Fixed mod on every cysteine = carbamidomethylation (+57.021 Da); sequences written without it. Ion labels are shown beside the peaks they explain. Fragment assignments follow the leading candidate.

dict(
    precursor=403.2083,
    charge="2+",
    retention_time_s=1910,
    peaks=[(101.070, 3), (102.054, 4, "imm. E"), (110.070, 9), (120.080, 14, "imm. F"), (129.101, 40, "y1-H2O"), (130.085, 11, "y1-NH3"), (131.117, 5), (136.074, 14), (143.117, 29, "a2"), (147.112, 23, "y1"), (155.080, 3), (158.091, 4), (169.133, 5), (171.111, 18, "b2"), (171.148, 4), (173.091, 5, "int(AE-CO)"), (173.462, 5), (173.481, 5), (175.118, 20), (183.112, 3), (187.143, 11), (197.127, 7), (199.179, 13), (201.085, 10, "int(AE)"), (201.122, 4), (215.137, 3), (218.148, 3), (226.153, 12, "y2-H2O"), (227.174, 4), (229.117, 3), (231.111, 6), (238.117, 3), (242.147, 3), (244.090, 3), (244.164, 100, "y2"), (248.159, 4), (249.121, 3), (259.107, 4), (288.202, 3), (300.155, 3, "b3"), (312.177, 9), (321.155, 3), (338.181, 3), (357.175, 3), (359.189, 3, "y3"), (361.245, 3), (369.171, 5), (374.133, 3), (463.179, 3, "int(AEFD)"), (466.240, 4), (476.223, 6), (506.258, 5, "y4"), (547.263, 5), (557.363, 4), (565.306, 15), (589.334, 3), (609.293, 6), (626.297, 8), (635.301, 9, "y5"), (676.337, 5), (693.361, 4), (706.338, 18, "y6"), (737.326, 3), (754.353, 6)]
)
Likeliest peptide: VAEFDPK, 99%
Molecular formula: C37H56N8O12; Precursor mass error: +0.3 ppm; Matched intensity: 55%; Bonds covered: 6 of 6

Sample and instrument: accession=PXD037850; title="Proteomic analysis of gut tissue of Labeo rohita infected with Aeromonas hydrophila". Sample species: Labeo rohita. Sample conditions: material: intestine tissue; treatment: vehicle (PBS injection); time: 48 hours post infection. Proteins were subjected to digestion with trypsin. MS/MS on Orbitrap Fusion, fragmentation by HCD.